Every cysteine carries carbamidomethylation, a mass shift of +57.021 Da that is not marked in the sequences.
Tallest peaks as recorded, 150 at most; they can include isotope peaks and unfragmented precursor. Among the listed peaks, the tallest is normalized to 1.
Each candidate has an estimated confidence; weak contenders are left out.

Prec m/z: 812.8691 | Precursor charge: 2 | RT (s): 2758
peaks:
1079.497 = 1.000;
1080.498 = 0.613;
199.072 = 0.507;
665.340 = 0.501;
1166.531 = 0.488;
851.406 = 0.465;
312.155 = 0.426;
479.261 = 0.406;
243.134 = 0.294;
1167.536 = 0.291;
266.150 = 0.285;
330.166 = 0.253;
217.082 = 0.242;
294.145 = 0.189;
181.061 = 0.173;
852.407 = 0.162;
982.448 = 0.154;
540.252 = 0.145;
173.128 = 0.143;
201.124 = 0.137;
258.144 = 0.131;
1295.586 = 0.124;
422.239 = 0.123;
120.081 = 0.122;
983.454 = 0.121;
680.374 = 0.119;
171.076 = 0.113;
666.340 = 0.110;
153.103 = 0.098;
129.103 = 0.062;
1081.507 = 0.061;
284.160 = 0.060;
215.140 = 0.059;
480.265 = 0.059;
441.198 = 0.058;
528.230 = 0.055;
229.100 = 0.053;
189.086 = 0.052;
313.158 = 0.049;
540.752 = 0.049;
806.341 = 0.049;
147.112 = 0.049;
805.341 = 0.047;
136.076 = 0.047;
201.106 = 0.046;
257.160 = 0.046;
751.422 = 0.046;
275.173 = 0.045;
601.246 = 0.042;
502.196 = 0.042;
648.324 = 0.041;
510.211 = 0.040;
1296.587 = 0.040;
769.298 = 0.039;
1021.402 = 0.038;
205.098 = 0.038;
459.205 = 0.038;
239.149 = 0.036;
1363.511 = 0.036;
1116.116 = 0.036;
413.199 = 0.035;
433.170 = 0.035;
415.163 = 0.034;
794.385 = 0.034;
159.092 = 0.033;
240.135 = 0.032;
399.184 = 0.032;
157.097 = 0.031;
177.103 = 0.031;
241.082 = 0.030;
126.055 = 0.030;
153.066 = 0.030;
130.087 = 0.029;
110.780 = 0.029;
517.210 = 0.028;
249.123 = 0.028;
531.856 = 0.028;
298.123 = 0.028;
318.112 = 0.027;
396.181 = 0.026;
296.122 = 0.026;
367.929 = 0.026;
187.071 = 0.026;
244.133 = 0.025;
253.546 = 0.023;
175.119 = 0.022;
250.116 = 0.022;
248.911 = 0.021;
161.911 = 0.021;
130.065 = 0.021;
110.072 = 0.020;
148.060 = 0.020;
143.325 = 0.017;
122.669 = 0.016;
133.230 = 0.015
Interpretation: ESLESPMGEWGFQK
Reliability: 0.99
PTMs: none | Observed mass: 1623.724 Da | Residues the ladder does not order: E1-S2
Annotated peaks: 147.112 [y_1], 275.173 [y_2], 422.239 [y_3], 479.261 [y_4], 665.340 [y_5], 794.385 [y_6], 851.406 [y_7], 982.448 [y_8], 1079.497 [y_9], 540.252 [y_9++], 1166.531 [y_10], 1295.586 [y_11], 217.082 [b_2], 330.166 [b_3], 459.205 [b_4], 129.103 [y_1-H2O], 130.087 [y_1-NH3], 257.160 [y_2-H2O], 258.144 [y_2-NH3], 199.072 [b_2-H2O], 312.155 [b_3-H2O], 441.198 [b_4-H2O], 528.230 [b_5-H2O], 189.086 [a_2], 173.128 [int. SL-CO], 177.103 [int. GF-CO], 187.071 [int. GE], 201.106 [int. PM-CO], 201.124 [int. SL], 205.098 [int. GF], 215.140 [int. LE-CO], 229.100 [int. PM], 243.134 [int. LE], 318.112 [int. MGE], 415.163 [int. PMGE], 601.246 [int. PMGEW], 120.081 [F immonium], 159.092 [W immonium], 313.158 [b_3-H2O isotope], 480.265 [y_4 isotope], 540.752 [y_9++ isotope], 666.340 [y_5 isotope], 852.407 [y_7 isotope], 983.454 [y_8 isotope], 1080.498 [y_9 isotope], 1081.507 [y_9 2nd isotope], 1167.536 [y_10 isotope], 1296.587 [y_11 isotope]

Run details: The biological source of the sample is Homo sapiens. Fragmentation mode: HCD.